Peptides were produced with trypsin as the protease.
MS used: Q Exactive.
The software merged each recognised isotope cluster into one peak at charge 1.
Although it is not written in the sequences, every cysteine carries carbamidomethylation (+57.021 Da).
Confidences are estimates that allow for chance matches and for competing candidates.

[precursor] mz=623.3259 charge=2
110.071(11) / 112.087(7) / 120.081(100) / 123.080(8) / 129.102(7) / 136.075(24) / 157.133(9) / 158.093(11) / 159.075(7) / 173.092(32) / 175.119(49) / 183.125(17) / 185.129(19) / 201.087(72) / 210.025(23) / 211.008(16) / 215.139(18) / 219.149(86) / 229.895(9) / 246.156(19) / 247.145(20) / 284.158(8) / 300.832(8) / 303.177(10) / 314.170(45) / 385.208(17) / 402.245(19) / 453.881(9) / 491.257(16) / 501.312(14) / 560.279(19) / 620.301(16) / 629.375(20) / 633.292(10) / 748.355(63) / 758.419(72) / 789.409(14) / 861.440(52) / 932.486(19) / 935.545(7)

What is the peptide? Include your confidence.
AELALQESQTR
Confidence: very strong
Other candidates: none found

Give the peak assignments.
R-NH3 immonium 112.087; y1-NH3 158.093; a2 173.092; y1 175.119; b2 201.087; b3 314.170; b4 385.208; y4 491.257; y5 620.301; y6 748.355; y7 861.440; y8 932.486